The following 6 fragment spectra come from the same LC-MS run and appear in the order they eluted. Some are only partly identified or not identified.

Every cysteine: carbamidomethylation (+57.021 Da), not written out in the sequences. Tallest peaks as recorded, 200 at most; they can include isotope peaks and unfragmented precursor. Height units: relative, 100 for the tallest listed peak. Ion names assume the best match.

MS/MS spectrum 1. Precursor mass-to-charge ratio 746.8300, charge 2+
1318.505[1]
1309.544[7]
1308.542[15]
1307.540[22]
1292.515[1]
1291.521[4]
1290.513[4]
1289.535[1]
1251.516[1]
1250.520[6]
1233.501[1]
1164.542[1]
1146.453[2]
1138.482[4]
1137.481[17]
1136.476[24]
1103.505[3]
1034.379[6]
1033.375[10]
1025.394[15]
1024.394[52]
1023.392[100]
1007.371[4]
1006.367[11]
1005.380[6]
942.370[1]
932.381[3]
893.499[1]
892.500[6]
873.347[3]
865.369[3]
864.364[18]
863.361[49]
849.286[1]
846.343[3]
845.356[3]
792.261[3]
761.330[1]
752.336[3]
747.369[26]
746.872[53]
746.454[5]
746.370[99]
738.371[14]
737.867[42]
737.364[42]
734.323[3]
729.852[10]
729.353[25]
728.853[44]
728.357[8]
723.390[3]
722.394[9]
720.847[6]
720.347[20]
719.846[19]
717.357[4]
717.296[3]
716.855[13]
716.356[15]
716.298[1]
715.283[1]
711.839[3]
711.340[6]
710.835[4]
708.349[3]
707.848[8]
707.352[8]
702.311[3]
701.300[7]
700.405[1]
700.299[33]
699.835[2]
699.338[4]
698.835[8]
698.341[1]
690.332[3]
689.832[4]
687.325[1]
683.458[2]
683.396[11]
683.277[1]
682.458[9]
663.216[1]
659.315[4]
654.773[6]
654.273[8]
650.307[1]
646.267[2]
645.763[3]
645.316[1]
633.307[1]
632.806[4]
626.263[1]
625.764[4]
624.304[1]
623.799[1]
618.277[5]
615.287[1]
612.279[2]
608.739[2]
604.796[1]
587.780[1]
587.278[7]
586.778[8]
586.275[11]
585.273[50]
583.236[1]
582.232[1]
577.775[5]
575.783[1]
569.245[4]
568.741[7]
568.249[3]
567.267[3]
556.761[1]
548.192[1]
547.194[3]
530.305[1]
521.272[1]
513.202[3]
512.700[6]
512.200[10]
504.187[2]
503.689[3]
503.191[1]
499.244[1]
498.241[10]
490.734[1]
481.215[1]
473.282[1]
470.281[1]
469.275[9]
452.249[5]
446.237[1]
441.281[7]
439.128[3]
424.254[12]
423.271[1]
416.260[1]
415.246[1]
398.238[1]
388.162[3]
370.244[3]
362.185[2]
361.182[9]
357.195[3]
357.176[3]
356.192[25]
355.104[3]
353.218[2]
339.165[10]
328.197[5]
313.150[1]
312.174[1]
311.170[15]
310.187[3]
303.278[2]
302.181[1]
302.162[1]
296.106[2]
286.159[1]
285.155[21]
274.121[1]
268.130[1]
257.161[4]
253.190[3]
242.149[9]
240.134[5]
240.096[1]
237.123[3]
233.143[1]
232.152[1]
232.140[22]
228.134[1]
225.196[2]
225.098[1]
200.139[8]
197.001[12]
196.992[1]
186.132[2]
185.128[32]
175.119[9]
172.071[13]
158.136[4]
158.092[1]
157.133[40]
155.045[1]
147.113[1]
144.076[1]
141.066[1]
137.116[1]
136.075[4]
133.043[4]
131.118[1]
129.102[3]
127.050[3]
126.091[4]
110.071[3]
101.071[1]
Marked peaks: 175.119: y1 +R, 232.140: y2 +G, 361.182: y3 +E, 498.241: y4 +H, 585.273: y5 +S, 700.299: y6 +D, 863.361: y7 +Y, 1023.392: y8 +C, 512.200: y8^2, 1136.476: y9 +I, 568.741: y9^2, 1250.520: y10 +N, 625.764: y10^2, 1307.540: y11 +G, 654.273: y11^2, 185.128: b2 +AL, 242.149: b3 +G, 356.192: b4 +N, 469.275: b5 +I, 158.092: y1-NH3, 481.215: y4-NH3, 567.267: y5-H2O, 568.249: y5-NH3, 683.277: y6-NH3, 845.356: y7-H2O, 846.343: y7-NH3, 1005.380: y8-H2O, 1006.367: y8-NH3, 503.191: y8-H2O^2, 503.689: y8-NH3^2, 1233.501: y10-NH3, 1289.535: y11-H2O, 1290.513: y11-NH3, 645.763: y11-NH3^2, 339.165: b4-NH3, 452.249: b5-NH3, 612.279: b6-NH3, 157.133: a2, 328.197: a4, 441.281: a5, 144.076: int. GN-CO, 172.071: int. GN, 200.139: int. NI-CO, 225.098: int. SH, 228.134: int. NI, 274.121: int. IC, 285.155: int. LGN, 388.162: int. NIC, 398.238: int. LGNI, 439.128: int. CYD, 110.071: H immonium, 133.043: C(cam) immonium, 136.075: Y immonium, 158.136: a2+i, 186.132: b2+i, 233.143: y2+i, 286.159: int. LGN+i, 357.195: b4+i, 362.185: y3+i, 470.281: b5+i, 499.244: y4+i, 504.187: y8-NH3^2+i, 512.700: y8^2+i, 513.202: y8^2+2i, 569.245: y9^2+i, 586.275: y5+i, 587.278: y5+2i, 626.263: y10^2+i, 646.267: y11-NH3^2+i, 654.773: y11^2+i, 701.300: y6+i, 864.364: y7+i, 865.369: y7+2i, 1007.371: y8-NH3+i, 1024.394: y8+i, 1025.394: y8+2i, 1137.481: y9+i, 1138.482: y9+2i, 1251.516: y10+i, 1291.521: y11-NH3+i, 1292.515: y11-NH3+2i, 1308.542: y11+i, 1309.544: y11+2i
Assignment: ALGNICYDSHEGR picked at isotope +1 - 90%

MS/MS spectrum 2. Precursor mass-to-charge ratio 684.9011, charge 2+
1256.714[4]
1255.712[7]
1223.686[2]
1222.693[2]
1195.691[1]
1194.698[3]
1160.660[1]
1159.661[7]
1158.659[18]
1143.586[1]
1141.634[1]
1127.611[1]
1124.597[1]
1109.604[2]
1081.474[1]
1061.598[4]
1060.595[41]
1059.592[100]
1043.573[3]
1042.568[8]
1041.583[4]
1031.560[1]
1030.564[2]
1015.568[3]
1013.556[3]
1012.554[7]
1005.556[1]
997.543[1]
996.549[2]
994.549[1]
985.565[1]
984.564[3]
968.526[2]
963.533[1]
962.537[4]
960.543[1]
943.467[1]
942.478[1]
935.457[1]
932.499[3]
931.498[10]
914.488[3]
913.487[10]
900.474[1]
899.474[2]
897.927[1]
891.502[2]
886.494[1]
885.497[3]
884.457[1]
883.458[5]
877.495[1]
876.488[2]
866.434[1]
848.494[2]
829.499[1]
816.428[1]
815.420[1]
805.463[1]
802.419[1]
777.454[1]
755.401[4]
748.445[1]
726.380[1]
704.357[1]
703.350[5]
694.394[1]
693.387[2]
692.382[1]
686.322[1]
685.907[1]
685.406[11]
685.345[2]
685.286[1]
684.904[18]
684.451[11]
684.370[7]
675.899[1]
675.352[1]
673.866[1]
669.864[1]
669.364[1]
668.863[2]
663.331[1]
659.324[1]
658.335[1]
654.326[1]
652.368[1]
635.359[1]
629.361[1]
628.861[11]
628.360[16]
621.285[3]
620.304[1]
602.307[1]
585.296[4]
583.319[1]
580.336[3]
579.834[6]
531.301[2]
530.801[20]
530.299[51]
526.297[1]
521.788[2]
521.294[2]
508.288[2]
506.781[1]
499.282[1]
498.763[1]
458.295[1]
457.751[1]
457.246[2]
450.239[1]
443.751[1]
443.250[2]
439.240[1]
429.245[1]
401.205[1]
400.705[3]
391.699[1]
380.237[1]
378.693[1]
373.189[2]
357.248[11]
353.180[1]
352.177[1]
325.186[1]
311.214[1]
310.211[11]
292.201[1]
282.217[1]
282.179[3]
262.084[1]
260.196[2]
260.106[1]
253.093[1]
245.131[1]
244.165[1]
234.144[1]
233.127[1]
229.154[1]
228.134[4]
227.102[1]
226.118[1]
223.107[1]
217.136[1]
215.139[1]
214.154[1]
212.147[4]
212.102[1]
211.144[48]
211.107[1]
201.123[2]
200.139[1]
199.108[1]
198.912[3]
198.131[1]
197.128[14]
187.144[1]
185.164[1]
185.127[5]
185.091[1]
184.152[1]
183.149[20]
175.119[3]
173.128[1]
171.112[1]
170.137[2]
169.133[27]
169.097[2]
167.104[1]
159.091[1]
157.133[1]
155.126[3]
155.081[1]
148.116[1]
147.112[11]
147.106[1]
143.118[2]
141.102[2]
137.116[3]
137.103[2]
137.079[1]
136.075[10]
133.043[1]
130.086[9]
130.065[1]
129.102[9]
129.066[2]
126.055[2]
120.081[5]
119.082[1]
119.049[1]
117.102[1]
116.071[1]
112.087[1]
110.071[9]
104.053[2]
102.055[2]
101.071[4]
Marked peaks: 147.112: y1 +K, 260.196: y2 +L, 357.248: y3 +P, 458.295: y4 +T, 777.454: y6 +RY, 891.502: y7 +N, 962.537: y8 +A, 1059.592: y9 +P, 530.299: y9^2, 1158.659: y10 +V, 579.834: y10^2, 1255.712: y11 +P, 628.360: y11^2, 211.144: b2 +IP, 310.211: b3 +V, 748.445: b7, 1012.554: b9 +YT, 506.781: b9^2, 1109.604: b10 +P, 1222.693: b11 +L, 129.102: y1-H2O, 130.086: y1-NH3, 1041.583: y9-H2O, 1042.568: y9-NH3, 521.294: y9-H2O^2, 521.788: y9-NH3^2, 1141.634: y10-NH3, 292.201: b3-H2O, 994.549: b9-H2O, 183.149: a2, 282.217: a3, 984.564: a9, 1194.698: a11, 675.899: precursor-H2O^2, 684.904: precursor^2, 141.102: int. PA-CO, 169.097: int. PA, 169.133: int. PV-CO, 171.112: int. TP-CO, 197.128: int. PV, 199.108: int. TP, 439.240: int. PANR, 602.307: int. PANRY, 635.359: int. PVPANR, 703.350: int. PANRYT, 112.087: R-NH3 immonium, 136.075: Y immonium, 137.079: Y immonium+i, 148.116: y1+i, 170.137: int. PV-CO+i, 184.152: a2+i, 198.131: int. PV+i, 212.147: b2+i, 311.214: b3+i, 530.801: y9^2+i, 531.301: y9^2+2i, 580.336: y10^2+i, 628.861: y11^2+i, 629.361: y11^2+2i, 685.406: precursor^2+i, 685.907: precursor^2+2i, 704.357: int. PANRYT+i, 963.533: y8+i, 985.565: a9+i, 1013.556: b9+i, 1043.573: y9-NH3+i, 1060.595: y9+i, 1061.598: y9+2i, 1159.661: y10+i, 1160.660: y10+2i, 1195.691: a11+i, 1223.686: b11+i, 1256.714: y11+i
Assignment: IPVPANRYTPLK - 99%

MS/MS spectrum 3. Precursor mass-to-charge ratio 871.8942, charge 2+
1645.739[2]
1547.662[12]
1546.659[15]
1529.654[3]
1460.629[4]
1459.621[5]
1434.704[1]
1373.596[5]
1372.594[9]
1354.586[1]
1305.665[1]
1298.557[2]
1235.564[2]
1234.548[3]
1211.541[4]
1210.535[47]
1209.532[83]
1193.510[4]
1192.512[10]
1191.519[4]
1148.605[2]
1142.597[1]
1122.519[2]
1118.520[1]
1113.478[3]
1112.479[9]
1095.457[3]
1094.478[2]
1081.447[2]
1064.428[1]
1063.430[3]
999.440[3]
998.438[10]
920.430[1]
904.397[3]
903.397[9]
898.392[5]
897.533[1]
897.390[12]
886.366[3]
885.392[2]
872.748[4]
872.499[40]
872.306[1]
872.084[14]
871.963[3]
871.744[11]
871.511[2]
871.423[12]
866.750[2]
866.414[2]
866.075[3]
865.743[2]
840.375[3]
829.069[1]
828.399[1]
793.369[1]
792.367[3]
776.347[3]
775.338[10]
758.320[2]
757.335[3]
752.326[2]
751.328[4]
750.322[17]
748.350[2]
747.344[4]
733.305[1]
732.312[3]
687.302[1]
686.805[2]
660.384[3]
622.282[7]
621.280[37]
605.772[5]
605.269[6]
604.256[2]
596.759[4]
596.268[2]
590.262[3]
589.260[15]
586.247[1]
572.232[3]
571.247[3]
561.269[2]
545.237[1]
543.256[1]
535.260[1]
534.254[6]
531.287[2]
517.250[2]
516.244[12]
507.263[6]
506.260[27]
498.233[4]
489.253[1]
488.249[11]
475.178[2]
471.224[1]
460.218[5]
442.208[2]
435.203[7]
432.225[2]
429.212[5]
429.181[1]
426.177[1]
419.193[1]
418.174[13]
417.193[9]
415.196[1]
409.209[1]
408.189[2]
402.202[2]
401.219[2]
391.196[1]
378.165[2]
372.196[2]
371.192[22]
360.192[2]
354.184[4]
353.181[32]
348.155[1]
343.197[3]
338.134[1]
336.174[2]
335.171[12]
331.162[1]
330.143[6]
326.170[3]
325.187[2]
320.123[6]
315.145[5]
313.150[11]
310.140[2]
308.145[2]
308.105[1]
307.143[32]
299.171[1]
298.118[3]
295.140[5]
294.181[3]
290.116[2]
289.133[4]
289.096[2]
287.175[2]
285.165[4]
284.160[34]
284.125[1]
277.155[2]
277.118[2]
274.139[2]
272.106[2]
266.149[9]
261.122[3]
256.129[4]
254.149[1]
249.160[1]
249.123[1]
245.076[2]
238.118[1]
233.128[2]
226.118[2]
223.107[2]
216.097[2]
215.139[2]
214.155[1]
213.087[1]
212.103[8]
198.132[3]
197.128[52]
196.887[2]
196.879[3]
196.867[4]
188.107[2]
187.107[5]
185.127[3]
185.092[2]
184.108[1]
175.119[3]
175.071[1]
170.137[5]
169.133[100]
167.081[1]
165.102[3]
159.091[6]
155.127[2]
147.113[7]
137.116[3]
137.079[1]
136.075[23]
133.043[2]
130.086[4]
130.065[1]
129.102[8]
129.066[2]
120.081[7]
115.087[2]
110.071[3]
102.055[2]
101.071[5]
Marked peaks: 147.113: y1 +K, 307.143: y2 +C, 435.203: y3 +Q, 621.280: y4 +W, 750.322: y5 +E, 897.390: y6 +F, 998.438: y7 +T, 1112.479: y8 +N, 1209.532: y9 +P, 605.269: y9^2, 1372.594: y10 +Y, 686.805: y10^2, 1459.621: y11 +S, 1546.659: y12 +S, 1645.739: y13 +V, 197.128: b2 +PV, 284.160: b3 +S, 371.192: b4 +S, 534.254: b5 +Y, 129.102: y1-H2O, 130.086: y1-NH3, 289.133: y2-H2O, 290.116: y2-NH3, 417.193: y3-H2O, 418.174: y3-NH3, 604.256: y4-NH3, 732.312: y5-H2O, 1094.478: y8-H2O, 1095.457: y8-NH3, 1191.519: y9-H2O, 1192.512: y9-NH3, 596.268: y9-H2O^2, 596.759: y9-NH3^2, 1354.586: y10-H2O, 266.149: b3-H2O, 353.181: b4-H2O, 516.244: b5-H2O, 169.133: a2, 343.197: a4, 506.260: a5, 175.071: int. SS, 184.108: int. PN-CO, 187.107: int. VS, 212.103: int. PN, 216.097: int. NT, 233.128: int. YP-CO, 249.123: int. TF, 256.129: int. VSS-H2O, 261.122: int. YP, 274.139: int. VSS, 277.118: int. FE, 289.096: int. QC, 295.140: int. PNT-H2O, 313.150: int. PNT, 315.145: int. WQ, 320.123: int. SSY-H2O, 330.143: int. SYP-H2O, 338.134: int. SSY, 348.155: int. SYP, 378.165: int. TFE, 460.218: int. PNTF, 475.178: int. WQC, 589.260: int. PNTFE, 775.338: int. PNTFEW, 101.071: Q immonium, 102.055: E immonium, 120.081: F immonium, 133.043: C(cam) immonium, 136.075: Y immonium, 159.091: W immonium, 137.079: Y immonium+i, 170.137: a2+i, 198.132: b2+i, 285.165: b3+i, 308.145: y2+i, 354.184: b4-H2O+i, 372.196: b4+i, 507.263: a5+i, 517.250: b5-H2O+i, 535.260: b5+i, 590.262: int. PNTFE+i, 605.772: y9^2+i, 622.282: y4+i, 687.302: y10^2+i, 751.328: y5+i, 752.326: y5+2i, 776.347: int. PNTFEW+i, 898.392: y6+i, 999.440: y7+i, 1113.478: y8+i, 1193.510: y9-NH3+i, 1210.535: y9+i, 1211.541: y9+2i, 1373.596: y10+i, 1460.629: y11+i, 1547.662: y12+i
Assignment: PVSSYPNTFEWQCK - 99%

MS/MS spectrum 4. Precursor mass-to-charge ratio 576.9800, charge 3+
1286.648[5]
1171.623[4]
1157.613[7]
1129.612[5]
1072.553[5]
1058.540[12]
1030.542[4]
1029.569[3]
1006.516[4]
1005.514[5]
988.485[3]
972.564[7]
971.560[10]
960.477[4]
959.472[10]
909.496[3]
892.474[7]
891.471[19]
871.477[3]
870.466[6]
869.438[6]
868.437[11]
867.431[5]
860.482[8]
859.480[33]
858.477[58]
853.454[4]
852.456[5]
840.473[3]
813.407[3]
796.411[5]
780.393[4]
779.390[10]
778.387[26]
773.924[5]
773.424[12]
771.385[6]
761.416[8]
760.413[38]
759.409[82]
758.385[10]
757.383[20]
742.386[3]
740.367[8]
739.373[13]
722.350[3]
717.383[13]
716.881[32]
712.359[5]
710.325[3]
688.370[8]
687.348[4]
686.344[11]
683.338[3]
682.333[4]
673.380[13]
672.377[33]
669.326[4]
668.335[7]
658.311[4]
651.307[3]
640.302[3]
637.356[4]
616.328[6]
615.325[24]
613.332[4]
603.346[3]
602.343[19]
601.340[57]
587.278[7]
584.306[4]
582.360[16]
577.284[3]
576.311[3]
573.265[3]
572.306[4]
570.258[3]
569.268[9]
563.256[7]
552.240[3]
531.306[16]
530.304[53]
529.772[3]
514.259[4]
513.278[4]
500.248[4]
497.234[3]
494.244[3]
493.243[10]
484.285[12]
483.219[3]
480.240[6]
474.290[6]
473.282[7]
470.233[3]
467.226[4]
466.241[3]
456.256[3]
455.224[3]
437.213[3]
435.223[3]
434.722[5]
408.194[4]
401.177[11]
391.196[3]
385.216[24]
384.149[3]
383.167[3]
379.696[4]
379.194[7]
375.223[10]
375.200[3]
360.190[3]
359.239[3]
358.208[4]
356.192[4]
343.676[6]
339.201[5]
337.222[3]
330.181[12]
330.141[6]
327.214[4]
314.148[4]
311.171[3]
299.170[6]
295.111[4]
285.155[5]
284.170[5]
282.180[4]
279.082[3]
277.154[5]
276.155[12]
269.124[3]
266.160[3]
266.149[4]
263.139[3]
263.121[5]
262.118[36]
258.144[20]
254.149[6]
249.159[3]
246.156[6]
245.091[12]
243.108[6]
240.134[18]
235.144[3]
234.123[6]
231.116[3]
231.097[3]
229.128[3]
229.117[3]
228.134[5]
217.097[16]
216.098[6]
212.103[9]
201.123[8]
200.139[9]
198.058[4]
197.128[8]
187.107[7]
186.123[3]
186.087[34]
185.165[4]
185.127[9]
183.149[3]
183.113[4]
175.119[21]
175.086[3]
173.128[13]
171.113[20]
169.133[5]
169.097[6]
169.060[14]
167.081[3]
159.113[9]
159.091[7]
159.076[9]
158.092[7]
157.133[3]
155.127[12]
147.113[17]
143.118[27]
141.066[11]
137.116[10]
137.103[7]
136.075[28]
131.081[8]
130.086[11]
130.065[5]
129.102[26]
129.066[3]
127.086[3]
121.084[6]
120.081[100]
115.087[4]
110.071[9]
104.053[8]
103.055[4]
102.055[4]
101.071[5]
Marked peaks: 175.119: y1 +R, 246.156: y2 +A, 359.239: y3 +I, 473.282: y4 +N, 530.304: y5 +G, 601.340: y6 +A, 672.377: y7 +A, 759.409: y8 +S, 858.477: y9 +V, 971.560: y10 +I, 171.113: b2 +VA, 258.144: b3 +S, 572.306: b6 +VSQ, 686.344: b7 +N, 757.383: b8 +A, 870.466: b9 +I, 158.092: y1-NH3, 229.128: y2-NH3, 456.256: y4-NH3, 513.278: y5-NH3, 742.386: y8-NH3, 840.473: y9-H2O, 240.134: b3-H2O, 339.201: b4-H2O, 668.335: b7-H2O, 739.373: b8-H2O, 852.456: b9-H2O, 143.118: a2, 243.108: int. AGN, 285.155: int. GNI, 314.148: int. QNA, 330.141: int. SQN, 401.177: int. SQNA, 101.071: Q immonium, 531.306: y5+i, 602.343: y6+i, 603.346: y6+2i, 673.380: y7+i, 687.348: b7+i, 758.385: b8+i, 760.413: y8+i, 761.416: y8+2i, 853.454: b9-H2O+i, 859.480: y9+i, 860.482: y9+2i, 871.477: b9+i, 972.564: y10+i
Assignment: VASVSQNAIVSAAGNIAR picked at isotope +1 - 90%
Another precursor seems to contribute: ANIGGLREPWYVVEK, 3+, precursor 577.64. Ions: 147.113: y1, 186.087: b2, 276.155: y2, 299.170: b3, 356.192: b4, 375.223: y3, 474.290: y4, 637.356: y5

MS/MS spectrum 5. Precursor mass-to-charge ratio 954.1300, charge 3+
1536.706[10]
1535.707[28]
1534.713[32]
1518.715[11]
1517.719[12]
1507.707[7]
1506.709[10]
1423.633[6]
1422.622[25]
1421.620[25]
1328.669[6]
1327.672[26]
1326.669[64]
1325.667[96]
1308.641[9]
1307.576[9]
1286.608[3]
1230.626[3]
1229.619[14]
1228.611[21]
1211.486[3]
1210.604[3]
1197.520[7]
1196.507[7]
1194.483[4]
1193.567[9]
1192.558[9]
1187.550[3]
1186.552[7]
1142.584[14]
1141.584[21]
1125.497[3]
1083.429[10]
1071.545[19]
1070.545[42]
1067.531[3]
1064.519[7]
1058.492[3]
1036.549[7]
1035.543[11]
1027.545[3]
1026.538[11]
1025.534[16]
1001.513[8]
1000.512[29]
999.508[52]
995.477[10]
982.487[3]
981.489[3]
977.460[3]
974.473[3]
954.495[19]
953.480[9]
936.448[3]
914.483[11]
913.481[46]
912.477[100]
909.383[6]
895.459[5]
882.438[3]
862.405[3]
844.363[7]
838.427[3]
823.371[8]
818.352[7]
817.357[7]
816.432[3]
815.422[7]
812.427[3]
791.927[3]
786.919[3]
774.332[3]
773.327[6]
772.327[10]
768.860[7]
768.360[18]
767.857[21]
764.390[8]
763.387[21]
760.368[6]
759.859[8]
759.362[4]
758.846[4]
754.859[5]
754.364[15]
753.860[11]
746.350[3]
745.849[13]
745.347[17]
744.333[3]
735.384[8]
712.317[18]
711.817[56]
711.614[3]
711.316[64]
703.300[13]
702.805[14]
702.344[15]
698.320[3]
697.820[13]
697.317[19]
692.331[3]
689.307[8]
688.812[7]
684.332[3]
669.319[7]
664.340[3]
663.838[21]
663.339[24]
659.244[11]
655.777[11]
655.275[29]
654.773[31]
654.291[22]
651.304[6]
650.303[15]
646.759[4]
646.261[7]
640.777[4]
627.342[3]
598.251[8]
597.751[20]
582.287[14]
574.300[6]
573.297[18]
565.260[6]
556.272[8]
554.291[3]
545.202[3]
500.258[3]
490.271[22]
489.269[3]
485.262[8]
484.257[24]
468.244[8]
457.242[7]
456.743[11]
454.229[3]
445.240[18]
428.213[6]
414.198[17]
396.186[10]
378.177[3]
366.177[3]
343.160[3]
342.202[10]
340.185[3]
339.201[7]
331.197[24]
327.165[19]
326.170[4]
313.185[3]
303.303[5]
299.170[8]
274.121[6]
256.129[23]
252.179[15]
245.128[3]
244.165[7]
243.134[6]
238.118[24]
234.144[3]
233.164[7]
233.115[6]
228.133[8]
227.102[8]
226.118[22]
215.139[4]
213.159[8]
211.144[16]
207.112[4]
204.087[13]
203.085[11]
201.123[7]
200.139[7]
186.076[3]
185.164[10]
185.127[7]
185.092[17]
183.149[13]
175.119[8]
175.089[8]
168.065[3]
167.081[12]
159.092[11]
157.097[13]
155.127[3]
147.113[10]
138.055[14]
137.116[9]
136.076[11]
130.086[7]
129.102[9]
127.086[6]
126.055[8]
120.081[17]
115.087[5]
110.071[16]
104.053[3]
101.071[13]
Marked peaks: 147.113: y1 +K, 234.144: y2 +S, 331.197: y3 +P, 445.240: y4 +N, 573.297: y5 +Q, 702.344: y6 +E, 815.422: y7 +L, 912.477: y8 +P, 456.743: y8^2, 999.508: y9 +S, 500.258: y9^2, 1070.545: y10 +A, 1141.584: y11 +A, 1228.611: y12 +S, 1325.667: y13 +P, 663.339: y13^2, 211.144: b2 +LP, 339.201: b3 +Q, 763.387: b6 +WTH, 974.473: b8 +PN, 1192.558: b10 +SM, 1307.576: b11 +D, 654.291: b11^2, 1421.620: b12 +N, 711.316: b12^2, 1534.713: b13 +L, 767.857: b13^2, 129.102: y1-H2O, 130.086: y1-NH3, 313.185: y3-H2O, 157.097: y3-H2O^2, 428.213: y4-NH3, 556.272: y5-NH3, 684.332: y6-H2O, 343.160: y6-NH3^2, 895.459: y8-NH3, 981.489: y9-H2O, 982.487: y9-NH3, 1210.604: y12-H2O, 1308.641: y13-NH3, 702.805: b12-NH3^2, 758.846: b13-H2O^2, 183.149: a2, 1506.709: a13, 167.081: int. PS-H2O, 185.092: int. PS, 200.139: int. NL-CO, 215.139: int. LE-CO, 226.118: int. PQ, 228.133: int. NL, 238.118: int. PSA-H2O, 243.134: int. LE, 256.129: int. PSA, 327.165: int. PSAA, 340.185: int. PLE, 414.198: int. PSAAS, 468.244: int. PLEQ, 545.202: int. PNSMD, 582.287: int. PLEQN, 650.303: int. PQWTH, 659.244: int. PNSMDN, 101.071: Q immonium, 104.053: M immonium, 110.071: H immonium, 159.092: W immonium, 457.242: y8^2+i, 574.300: y5+i, 651.304: int. PQWTH+i, 663.838: y13^2+i, 664.340: y13^2+2i, 711.817: b12^2+i, 712.317: b12^2+2i, 764.390: b6+i, 768.360: b13^2+i, 768.860: b13^2+2i, 816.432: y7+i, 913.481: y8+i, 914.483: y8+2i, 1000.512: y9+i, 1001.513: y9+2i, 1071.545: y10+i, 1142.584: y11+i, 1193.567: b10+i, 1229.619: y12+i, 1230.626: y12+2i, 1326.669: y13+i, 1327.672: y13+2i, 1328.669: y13+3i, 1422.622: b12+i, 1423.633: b12+2i, 1507.707: a13+i, 1535.707: b13+i, 1536.706: b13+2i
Assignment: LPQWTHPNSMDNLPSAASPLEQNPSK picked at isotope +1 - 90%

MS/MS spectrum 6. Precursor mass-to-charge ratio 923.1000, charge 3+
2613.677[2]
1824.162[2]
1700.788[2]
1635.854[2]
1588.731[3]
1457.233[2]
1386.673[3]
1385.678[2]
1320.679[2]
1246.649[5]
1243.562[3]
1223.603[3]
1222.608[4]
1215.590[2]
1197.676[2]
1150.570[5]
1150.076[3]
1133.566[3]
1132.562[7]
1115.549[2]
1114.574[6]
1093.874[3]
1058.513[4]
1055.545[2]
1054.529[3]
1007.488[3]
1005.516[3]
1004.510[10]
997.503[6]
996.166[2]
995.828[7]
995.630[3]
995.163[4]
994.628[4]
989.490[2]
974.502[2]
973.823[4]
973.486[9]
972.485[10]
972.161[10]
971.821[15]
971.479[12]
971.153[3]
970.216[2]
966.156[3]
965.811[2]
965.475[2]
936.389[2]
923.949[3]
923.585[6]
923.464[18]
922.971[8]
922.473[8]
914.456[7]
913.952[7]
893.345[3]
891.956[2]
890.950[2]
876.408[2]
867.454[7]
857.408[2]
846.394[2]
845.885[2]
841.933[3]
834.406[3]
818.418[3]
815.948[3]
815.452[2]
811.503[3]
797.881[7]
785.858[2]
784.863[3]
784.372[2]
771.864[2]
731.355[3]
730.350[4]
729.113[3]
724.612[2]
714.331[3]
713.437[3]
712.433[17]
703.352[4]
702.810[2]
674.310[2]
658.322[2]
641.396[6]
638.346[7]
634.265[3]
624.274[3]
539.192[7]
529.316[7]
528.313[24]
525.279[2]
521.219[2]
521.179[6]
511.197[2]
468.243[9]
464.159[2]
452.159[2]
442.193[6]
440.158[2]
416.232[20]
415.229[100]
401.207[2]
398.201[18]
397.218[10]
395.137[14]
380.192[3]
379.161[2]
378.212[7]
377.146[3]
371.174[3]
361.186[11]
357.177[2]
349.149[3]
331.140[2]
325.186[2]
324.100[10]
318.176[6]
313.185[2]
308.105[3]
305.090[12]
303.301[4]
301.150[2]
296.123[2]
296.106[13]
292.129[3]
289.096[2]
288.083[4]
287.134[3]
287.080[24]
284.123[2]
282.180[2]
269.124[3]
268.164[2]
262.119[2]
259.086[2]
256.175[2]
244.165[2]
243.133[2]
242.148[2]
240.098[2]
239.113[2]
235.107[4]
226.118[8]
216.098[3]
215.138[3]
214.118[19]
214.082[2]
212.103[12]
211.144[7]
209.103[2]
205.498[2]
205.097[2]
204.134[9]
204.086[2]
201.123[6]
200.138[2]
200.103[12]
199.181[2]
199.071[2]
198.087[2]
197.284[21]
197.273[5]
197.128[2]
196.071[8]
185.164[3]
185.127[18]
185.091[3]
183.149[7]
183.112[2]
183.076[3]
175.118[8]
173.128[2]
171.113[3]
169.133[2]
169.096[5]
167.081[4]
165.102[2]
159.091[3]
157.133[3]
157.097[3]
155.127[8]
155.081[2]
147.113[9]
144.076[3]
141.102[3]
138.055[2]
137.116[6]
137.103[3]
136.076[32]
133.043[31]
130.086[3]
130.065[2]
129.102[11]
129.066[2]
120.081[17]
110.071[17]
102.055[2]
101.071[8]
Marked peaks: 147.113: y1 +K, 204.134: y2 +G, 318.176: y3 +N, 415.229: y4 +P, 528.313: y5 +L, 641.396: y6 +L, 712.433: y7 +A, 811.503: y8 +V, 1385.678: y13, 818.418: y15^2 +HI, 1058.513: y19^2, 1150.570: y21^2 +AL, 305.090: b3 +GSC, 539.192: b5 +YA, 129.102: y1-H2O, 130.086: y1-NH3, 301.150: y3-NH3, 397.218: y4-H2O, 398.201: y4-NH3, 287.080: b3-H2O, 521.179: b5-H2O, 634.265: b6-H2O, 511.197: a5, 269.124: int. PNG, 325.186: int. LPN, 395.137: int. CYA, 102.055: E immonium, 110.071: H immonium, 133.043: C(cam) immonium, 136.076: Y immonium, 288.083: b3-H2O+i, 416.232: y4+i, 529.316: y5+i, 713.437: y7+i, 1386.673: y13+i
Assignment: GSCYALTYN[Deamidated]THIDEDNTVALLPNGK - 50% or GSCYALTYNTHIDEDN[Deamidated]TVALLPNGK - 45%
Positional isomers that this scan does not fully resolve.

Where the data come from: organism=Homo sapiens. Recorded for this sample: strain: HEK293; material: cells; extract: total proteome; method: SILAC labelling; fraction: 01. Enzyme: trypsin. Ions fragmented via HCD.